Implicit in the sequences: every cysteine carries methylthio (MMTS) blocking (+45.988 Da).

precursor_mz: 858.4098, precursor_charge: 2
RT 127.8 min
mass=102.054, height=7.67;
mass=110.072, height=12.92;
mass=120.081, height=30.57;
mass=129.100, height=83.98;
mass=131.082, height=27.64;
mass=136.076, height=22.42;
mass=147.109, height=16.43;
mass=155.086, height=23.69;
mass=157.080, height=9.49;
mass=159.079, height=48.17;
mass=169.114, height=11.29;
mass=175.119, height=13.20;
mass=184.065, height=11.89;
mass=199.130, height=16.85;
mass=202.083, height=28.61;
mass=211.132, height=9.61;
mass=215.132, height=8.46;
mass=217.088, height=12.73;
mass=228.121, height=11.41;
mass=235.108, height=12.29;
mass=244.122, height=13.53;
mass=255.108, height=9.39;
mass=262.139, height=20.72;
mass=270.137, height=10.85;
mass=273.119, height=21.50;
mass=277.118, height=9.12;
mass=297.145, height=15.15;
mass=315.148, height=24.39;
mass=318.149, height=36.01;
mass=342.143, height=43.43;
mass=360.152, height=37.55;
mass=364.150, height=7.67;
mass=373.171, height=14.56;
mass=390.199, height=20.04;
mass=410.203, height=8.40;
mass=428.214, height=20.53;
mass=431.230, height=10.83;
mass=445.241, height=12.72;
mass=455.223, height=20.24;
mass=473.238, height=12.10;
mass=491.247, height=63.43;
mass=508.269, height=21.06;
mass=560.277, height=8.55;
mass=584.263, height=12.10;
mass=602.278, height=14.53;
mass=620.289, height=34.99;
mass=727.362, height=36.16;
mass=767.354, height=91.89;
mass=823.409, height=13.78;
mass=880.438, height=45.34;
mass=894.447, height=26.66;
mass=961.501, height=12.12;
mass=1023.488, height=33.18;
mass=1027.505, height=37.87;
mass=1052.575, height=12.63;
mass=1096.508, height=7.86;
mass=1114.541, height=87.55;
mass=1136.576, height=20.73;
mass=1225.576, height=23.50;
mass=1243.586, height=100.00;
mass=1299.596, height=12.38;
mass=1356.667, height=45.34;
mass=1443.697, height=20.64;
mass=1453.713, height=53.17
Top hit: SANSLESFIFETQDK
Est. probability: 99%
Modifications: none; Elemental formula: C75H114N18O28; Monoisotopic mass: 1714.8050 Da; Precursor mass error: +0.0 ppm; Backbone bonds with an ion: 12 of 14; Order taken from the database: S1-A2, D14-K15
Fragment ions: y2 262.139 | y3 390.199 | y4 491.247 | y5 620.289 | y6 767.354 | y7 880.438 | y8 1027.505 | y9 1114.541 | y10 1243.586 | y11 1356.667 | y12 1443.697 | b2 159.079 | b3 273.119 | b4 360.152 | b5 473.238 | b6 602.278 | b11 1225.576 | y3-17 373.171 | b3-18 255.108 | b4-18 342.143 | b5-18 455.223 | b6-18 584.263 | a2 131.082 | a5 445.241 | internal NS 202.083 | internal SF 235.108 | internal FE 277.118 | internal ESF 364.150 | E immonium 102.054 | F immonium 120.081

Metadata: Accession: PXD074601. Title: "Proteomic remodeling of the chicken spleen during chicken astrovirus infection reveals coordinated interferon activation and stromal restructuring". Organism(s): Gallus gallus. The sample: strain: specific-pathogen-free White Leghorn; material: spleen; time: 4 days post-infection. Protease used: trypsin. For these measurements the instrument was Q Exactive.